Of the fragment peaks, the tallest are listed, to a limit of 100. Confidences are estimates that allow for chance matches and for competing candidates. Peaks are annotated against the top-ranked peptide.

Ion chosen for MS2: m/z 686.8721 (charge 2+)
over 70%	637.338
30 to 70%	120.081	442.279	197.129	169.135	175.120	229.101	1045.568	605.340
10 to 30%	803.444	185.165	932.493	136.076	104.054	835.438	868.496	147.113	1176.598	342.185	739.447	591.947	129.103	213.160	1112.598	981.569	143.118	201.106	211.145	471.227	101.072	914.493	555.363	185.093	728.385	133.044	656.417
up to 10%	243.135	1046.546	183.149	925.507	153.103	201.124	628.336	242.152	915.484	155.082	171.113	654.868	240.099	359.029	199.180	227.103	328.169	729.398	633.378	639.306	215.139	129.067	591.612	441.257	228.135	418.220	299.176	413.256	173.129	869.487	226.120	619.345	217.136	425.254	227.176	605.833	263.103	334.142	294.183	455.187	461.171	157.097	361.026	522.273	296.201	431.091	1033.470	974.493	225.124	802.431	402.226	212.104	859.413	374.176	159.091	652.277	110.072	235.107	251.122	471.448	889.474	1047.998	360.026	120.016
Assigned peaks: 175.120 is y1; 442.279 is y4; 555.363 is y5; 656.417 is y6; 803.444 is y7; 402.226 is y7^2+; 932.493 is y8; 1045.568 is y9; 1176.598 is y10; 637.338 is y11^2+; 197.129 is b2; 328.169 is b3; 441.257 is b4; 425.254 is y4-NH3; 739.447 is y7-CH4SO; 868.496 is y8-CH4SO; 914.493 is y8-H2O; 605.340 is y11-CH4SO^2+; 628.336 is y11-H2O^2+; 169.135 is a2; 342.185 is int(PML); 374.176 is int(MLE); 471.227 is int(PMLE); 104.054 is imm(M)
Candidates:
- VPMLEM(+15.99)TLPGLR (99%)
Modified residues: oxidation on M6; Molecular formula: C60H105N15O17S2; Calculated mass: 1371.7254 Da; Error: +3.1 ppm; Intensity explained: 45%; Bond coverage: 9 of 11; Protein match: Sulfotransferase 1B1 (SULT1B1, O43704); Precursor neutral mass: 1371.730 Da; Order not shown by the fragments: P9-L11

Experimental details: Sample origin: Homo sapiens. Recorded for this sample: material: colorectal tissue, microdissected cells (FFPE); clinical group: adenoma. Digestion: trypsin. Fragmentation = HCD.